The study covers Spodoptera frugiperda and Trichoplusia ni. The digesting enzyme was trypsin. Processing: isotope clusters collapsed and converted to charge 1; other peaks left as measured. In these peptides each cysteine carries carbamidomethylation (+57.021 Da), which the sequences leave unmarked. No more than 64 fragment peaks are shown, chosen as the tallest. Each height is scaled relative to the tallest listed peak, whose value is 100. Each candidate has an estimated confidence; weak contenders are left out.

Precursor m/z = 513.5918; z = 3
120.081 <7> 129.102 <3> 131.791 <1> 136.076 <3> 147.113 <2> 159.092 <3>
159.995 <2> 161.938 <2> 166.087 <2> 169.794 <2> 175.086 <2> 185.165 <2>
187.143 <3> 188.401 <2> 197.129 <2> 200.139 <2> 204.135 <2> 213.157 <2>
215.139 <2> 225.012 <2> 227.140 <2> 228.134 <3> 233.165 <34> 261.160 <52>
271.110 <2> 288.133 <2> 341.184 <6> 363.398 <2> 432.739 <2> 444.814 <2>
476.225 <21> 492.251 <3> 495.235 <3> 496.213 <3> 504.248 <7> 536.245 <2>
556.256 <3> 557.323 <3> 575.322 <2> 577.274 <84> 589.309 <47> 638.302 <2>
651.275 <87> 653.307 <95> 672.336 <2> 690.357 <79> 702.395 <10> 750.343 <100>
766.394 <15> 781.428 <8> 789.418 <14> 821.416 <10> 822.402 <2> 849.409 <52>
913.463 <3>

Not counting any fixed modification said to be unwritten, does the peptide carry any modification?
No, nothing to report.

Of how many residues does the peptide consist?
The peptide is 12 residues long.

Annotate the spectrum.
y3 (476.23); y4 (577.27); y5 (690.36); y6 (789.42); b4 (536.25); b5 (651.28); b6 (750.34); b7 (849.41); a7 (821.42); internal IT-CO (187.14); internal IT-H2O (197.13); internal IT (215.14); internal TW (288.13); internal ITWR (557.32); immonium Y (136.08); immonium W (159.09)

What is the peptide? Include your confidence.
{"YRTDDVVITWRD": "99%"}

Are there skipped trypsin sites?
2 found, after R2 and R11.

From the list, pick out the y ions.
y3, y4, y5 and y6.

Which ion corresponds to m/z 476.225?
m/z 476.225 is identified as y3, representing the last 3 residues (WRD), charge 1+.